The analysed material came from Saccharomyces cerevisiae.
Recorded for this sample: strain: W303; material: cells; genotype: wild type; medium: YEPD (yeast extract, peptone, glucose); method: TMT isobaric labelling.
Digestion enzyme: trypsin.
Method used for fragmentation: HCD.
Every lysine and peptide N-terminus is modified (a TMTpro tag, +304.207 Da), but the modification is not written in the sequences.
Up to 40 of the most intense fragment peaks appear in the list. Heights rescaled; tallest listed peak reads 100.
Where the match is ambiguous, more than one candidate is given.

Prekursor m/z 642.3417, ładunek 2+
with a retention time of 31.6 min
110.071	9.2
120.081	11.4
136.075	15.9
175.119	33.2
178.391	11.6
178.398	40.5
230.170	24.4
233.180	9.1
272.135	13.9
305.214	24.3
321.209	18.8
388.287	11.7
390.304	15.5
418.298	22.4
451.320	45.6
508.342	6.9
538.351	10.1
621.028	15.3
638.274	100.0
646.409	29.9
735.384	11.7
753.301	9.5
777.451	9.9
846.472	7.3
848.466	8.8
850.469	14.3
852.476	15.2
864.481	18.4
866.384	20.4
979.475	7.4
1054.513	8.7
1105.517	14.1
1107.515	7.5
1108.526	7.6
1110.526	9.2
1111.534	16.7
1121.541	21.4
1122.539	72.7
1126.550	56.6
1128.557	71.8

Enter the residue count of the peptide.
Its length is 8 residues.

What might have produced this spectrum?
1. ILDMSMNR (99%)

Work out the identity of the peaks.
y5+ 638.274, y1+ 175.119, b3+ 646.409, cleaved tag 305.214, b1+ 418.298, y7+ 866.384, b5+ 864.481, a1+ 390.304, y2-NH3+ 272.135, b4+ 777.451, y6+ 753.301, b5-H2O+ 846.472